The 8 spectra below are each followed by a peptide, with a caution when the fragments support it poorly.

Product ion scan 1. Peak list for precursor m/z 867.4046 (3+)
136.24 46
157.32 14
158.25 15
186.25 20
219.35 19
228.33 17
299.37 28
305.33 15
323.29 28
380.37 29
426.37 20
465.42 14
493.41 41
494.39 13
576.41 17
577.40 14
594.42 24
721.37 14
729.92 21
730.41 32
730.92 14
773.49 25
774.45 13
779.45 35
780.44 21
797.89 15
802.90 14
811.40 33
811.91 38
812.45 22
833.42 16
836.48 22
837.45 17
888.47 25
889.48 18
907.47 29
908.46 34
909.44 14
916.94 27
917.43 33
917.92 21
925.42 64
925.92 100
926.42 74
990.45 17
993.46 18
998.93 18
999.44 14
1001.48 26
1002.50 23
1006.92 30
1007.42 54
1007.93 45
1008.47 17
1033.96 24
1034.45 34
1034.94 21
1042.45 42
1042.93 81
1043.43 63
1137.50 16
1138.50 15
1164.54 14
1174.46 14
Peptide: ANHGITGQGATEANNYIDYAINALS and a sodium ion in place of a proton (+21.982 Da), position not fixed by the fragments
Estimated probability: 0.90
Peak assignments: y2 = 219.35; y8 = 888.47; y9 = 1001.48; y10 = 1164.54; b2 = 186.25; b3 = 323.29; b4 = 380.37; b5 = 493.41; b6 = 594.42; b8 = 779.45; b9 = 836.48; b10 = 907.47; b12 = 1137.50; b18(2+) = 925.42; b19(2+) = 1007.42; b20(2+) = 1042.93; b3-H2O = 305.33; b6-H2O = 576.41; a2 = 158.25; imm Y = 136.24; b5+i = 494.39; b8+i = 780.44

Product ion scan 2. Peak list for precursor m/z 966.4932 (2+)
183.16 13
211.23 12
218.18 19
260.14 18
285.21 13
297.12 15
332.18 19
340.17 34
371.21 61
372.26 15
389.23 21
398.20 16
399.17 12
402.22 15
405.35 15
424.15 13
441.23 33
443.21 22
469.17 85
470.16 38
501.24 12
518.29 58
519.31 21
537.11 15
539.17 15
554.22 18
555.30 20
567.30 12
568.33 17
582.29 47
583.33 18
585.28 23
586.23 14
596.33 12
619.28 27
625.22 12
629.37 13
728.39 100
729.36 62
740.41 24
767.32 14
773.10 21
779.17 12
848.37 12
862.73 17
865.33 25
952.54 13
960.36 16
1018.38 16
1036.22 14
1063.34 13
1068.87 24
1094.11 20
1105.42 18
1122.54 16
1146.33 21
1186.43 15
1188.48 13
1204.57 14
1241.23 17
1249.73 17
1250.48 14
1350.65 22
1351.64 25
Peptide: ALM[Oxidation]HLTGYDSVPIEEIK
Estimated probability: 0.99
Elemental formula: C86H138N20O28S
Calculated monoisotopic mass: 1930.9710 Da
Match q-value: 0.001
Peak assignments: y2 = 260.14; y3 = 389.23; y4 = 518.29; y6 = 728.39; y11 = 1249.73; y12 = 1350.65; b3 = 332.18; b4 = 469.17; b5 = 582.29; b7 = 740.41; b9 = 1018.38; b10 = 1105.42; b11 = 1204.57; y3-H2O = 371.21; y4-NH3 = 501.24; a4 = 441.23; a5 = 554.22; y3-H2O+i = 372.26; y4+i = 519.31; b5+i = 583.33; y6+i = 729.36

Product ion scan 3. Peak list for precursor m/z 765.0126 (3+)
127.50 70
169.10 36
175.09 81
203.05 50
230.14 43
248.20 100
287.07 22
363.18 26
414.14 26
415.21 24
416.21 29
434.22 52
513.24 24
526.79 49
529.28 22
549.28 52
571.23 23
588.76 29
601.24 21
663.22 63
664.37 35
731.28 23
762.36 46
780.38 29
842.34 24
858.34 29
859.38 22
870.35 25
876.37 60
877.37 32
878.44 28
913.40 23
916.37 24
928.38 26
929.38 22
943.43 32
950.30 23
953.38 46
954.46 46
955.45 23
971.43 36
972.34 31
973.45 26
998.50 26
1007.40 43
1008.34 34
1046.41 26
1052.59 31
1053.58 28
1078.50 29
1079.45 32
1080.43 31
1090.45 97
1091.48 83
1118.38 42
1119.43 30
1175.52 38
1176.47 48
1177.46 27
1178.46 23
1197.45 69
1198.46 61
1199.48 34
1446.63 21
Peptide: AMFNDGVLTFPAMNVNDADTK with a sodium ion in place of a proton (+21.982 Da); the site is not settled
Estimated probability: 0.90
Peak assignments: y2 = 248.20; y3 = 363.18; y4 = 434.22; y5 = 549.28; y6 = 663.22; y7 = 762.36; y8 = 876.37; y9 = 1007.40; y10 = 1078.50; y11 = 1175.52; y11(2+) = 588.76; y19(2+) = 1046.41; b2 = 203.05; b5 = 601.24; b8 = 870.35; b9 = 971.43; b10 = 1118.38; y4-H2O = 416.21; y8-H2O = 858.34; b9-H2O = 953.38; a2 = 175.09; a8 = 842.34; y6+i = 664.37; y8+i = 877.37; y9+i = 1008.34; b10+i = 1119.43

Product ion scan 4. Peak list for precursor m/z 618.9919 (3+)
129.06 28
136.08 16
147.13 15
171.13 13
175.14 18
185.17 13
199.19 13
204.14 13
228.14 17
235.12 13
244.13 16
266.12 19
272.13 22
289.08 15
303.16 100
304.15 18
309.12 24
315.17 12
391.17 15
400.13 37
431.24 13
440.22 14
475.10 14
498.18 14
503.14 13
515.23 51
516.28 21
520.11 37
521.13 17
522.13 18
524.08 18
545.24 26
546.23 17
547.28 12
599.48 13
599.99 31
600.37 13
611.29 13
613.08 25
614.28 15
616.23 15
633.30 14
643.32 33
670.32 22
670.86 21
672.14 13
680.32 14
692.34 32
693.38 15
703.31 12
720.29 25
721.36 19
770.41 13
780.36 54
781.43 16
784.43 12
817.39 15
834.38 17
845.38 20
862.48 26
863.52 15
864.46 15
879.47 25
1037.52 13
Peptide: QC[Carbamidomethyl]QVLSFIVHKPN[Deamidated]QR
Estimated probability: 0.90
Next best: QC[Carbamidomethyl]QVLSFIVHKPNQ[Deamidated]R - 0.05
Same sequence; the site is what is uncertain.
Elemental formula: C81H131N25O23S
Calculated monoisotopic mass: 1853.9570 Da
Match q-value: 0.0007
Peak assignments for the first candidate: y1 = 175.14; y2 = 303.16; y4 = 515.23; y5 = 643.32; y6 = 780.36; y7 = 879.47; y7(2+) = 440.22; y11(2+) = 670.32; y13(2+) = 784.43; b2 = 289.08; y7-NH3 = 862.48; b5-H2O = 611.29; b7-H2O = 845.38; y3-H2O or b3-NH3 = 400.13; b4-H2O or y4-NH3 = 498.18; y6+i = 781.43; y7-NH3+i = 863.52

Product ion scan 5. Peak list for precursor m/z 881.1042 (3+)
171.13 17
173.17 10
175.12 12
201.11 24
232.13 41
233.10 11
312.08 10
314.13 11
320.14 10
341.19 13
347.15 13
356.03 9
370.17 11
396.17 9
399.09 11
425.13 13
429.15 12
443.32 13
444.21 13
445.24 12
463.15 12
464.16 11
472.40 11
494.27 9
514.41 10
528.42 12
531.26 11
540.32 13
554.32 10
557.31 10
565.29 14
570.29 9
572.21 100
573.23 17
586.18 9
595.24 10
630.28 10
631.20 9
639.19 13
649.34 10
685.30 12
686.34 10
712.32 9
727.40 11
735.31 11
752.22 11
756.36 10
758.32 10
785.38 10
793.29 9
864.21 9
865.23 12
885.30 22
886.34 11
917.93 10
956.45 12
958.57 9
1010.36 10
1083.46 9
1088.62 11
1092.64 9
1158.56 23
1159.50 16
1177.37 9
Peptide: SILEIGMFTGYSALAMAEALPQN[Deamidated]GR
Estimated probability: 0.98
Elemental formula: C116H185N29O37S2
Calculated monoisotopic mass: 2640.2928 Da
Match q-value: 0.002
Peak assignments: y1 = 175.12; y2 = 232.13; y3 = 347.15; y5 = 572.21; y6 = 685.30; y7 = 756.36; y8 = 885.30; y9 = 956.45; y11 = 1158.56; b2 = 201.11; b3 = 314.13; a2 = 173.17; b4 or y8(2+) = 443.32; y5+i = 573.23; y8+i = 886.34; y11+i = 1159.50

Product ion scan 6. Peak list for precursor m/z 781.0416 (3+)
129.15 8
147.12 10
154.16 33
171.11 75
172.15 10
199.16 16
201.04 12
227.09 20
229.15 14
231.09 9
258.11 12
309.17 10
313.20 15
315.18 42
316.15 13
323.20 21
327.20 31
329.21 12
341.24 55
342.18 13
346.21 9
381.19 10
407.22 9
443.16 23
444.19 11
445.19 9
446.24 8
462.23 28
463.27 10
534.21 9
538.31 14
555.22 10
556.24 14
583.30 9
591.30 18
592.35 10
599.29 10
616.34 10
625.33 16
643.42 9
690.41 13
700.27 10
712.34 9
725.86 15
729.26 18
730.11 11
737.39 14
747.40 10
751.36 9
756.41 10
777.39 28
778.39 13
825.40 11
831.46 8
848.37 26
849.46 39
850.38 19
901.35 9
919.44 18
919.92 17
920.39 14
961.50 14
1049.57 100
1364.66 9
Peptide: GDMSQTEAVPEFSLASVEFPAK picked at isotope +1
Estimated probability: 0.90
Elemental formula: C103H158N24O36S
Calculated monoisotopic mass: 2339.0991 Da
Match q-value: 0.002
Peak assignments: y1 = 147.12; y3 = 315.18; y4 = 462.23; y5 = 591.30; y6 = 690.41; y7 = 777.39; y8 = 848.37; y9 = 961.50; b9 = 919.44; b9-H2O = 901.35; y4+i = 463.27; y7+i = 778.39

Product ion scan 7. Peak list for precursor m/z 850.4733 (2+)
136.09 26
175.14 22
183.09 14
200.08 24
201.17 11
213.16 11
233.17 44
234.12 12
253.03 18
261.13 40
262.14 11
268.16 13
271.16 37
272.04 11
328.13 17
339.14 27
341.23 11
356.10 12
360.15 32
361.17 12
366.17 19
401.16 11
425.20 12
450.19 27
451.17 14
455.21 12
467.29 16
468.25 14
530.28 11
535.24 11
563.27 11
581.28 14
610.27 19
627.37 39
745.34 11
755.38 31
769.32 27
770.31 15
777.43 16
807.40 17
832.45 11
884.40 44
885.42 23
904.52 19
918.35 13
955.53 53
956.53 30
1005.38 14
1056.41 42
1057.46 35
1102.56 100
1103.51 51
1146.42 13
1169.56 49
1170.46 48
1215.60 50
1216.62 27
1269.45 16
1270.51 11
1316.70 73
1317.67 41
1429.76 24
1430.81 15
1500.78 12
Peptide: QAAITLFAEQPELIR
Estimated probability: 0.99
Elemental formula: C77H126N20O23
Calculated monoisotopic mass: 1698.9305 Da
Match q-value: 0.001
Peak assignments: y1 = 175.14; y3 = 401.16; y4 = 530.28; y5 = 627.37; y6 = 755.38; y7 = 884.40; y8 = 955.53; y9 = 1102.56; y10 = 1215.60; y11 = 1316.70; y12 = 1429.76; y13 = 1500.78; b2 = 200.08; b3 = 271.16; b7 = 745.34; y5-NH3 = 610.27; y14-H2O(2+) = 777.43; b2-NH3 = 183.09; b3-H2O = 253.03; b4-H2O = 366.17; b5-H2O = 467.29; b6-NH3 = 581.28; y7+i = 885.42; y8+i = 956.53; y9+i = 1103.51; y10+i = 1216.62; y11+i = 1317.67; y12+i = 1430.81

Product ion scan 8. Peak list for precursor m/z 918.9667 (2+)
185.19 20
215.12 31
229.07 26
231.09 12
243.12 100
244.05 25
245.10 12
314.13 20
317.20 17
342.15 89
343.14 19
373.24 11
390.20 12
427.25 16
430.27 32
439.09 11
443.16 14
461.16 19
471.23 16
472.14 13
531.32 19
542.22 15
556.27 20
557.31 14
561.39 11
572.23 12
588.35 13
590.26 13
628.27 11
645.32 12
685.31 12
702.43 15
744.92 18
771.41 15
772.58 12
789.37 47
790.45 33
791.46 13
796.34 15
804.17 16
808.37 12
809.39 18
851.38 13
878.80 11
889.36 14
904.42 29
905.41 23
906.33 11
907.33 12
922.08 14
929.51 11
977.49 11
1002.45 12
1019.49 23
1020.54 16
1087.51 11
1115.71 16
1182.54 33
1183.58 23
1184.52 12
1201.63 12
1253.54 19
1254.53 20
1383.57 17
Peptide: IEVIEAYDN[Deamidated]SNGTLGIK
Estimated probability: 0.75
Next best: IEVIEAYDNSN[Deamidated]GTLGIK - 0.25
Same sequence; the site is what is uncertain.
Peak assignments for the first candidate: y3 = 317.20; y4 = 430.27; y5 = 531.32; y6 = 588.35; y7 = 702.43; y8 = 789.37; y9 = 904.42; y10 = 1019.49; y11 = 1182.54; y12 = 1253.54; b2 = 243.12; b3 = 342.15; y7-NH3 = 685.31; y8-H2O = 771.41; y10-NH3 = 1002.45; a2 = 215.12; a3 = 314.13; a4 = 427.25; a5 = 556.27; y10+i = 1020.54; y11+i = 1183.58

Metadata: Species: Trichodesmium erythraeum IMS101. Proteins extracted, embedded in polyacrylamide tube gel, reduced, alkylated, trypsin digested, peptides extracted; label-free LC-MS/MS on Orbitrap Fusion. Recorded for this sample: strain: IMS101. Digestion: trypsin. MS used: Orbitrap Fusion. Fragment m/z values are accurate only to about 0.5.